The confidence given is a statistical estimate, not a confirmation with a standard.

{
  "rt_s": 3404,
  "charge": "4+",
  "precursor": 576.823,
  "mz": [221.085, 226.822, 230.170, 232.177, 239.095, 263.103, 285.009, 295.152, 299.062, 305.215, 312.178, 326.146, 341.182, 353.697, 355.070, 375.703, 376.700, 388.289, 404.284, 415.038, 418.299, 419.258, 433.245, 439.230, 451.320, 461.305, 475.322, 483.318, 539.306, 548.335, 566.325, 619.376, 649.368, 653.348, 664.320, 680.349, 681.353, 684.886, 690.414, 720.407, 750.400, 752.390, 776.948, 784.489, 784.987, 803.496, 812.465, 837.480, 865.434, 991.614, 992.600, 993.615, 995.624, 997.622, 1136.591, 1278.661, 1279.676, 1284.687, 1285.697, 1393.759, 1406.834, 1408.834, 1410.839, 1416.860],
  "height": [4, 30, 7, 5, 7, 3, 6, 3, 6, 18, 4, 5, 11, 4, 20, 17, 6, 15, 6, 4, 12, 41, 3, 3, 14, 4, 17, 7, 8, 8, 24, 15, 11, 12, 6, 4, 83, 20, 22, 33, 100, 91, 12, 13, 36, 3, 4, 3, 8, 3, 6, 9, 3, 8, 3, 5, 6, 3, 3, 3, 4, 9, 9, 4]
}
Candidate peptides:
1. (+304.21)-NFDALAAK(+304.21)DPNNIHR, 0.99
Molecular formula: C89[13C]14H164N26[15N]4O29
Backbone bonds with an ion: 12 of 14
From protein: peptidylprolyl isomerase (ppiC, Q6MRQ6)
Residues: 58-72
Organism: Bdellovibrio bacteriovorus
Peak assignments:
- y2, 312.178
- y4, 539.306
- y5, 653.348
- y6, 750.400
- y6 2+, 375.703
- y7, 865.434
- y8 2+, 649.368
- y8 3+, 433.245
- y9 2+, 684.886
- y10 2+, 720.407
- y11 2+, 776.948
- y12 2+, 812.465
- b1, 419.258
- b2, 566.325
- b3, 681.353
- b4, 752.390
- y2-NH3, 295.152
- b3-NH3, 664.320
- int. FD, 263.103
- int. PNN, 326.146
- int. PNNI, 439.230
- int. K(+304.21)D, 548.335
- int. AK(+304.21)D, 619.376
- int. AAK(+304.21)D, 690.414
- cleaved tag, 305.215

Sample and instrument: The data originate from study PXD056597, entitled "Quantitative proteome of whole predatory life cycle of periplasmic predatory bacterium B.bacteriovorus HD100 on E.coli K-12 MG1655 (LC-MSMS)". The sample material stems from Bdellovibrio bacteriovorus HD100. Sample conditions: strain: HD100 and K-12 MG1655; material: cell pellet; genotype: wild type; medium: Ca/HEPES buffer. Proteins were proteolysed with trypsin. Tandem mass spectra were obtained on Orbitrap Fusion Lumos.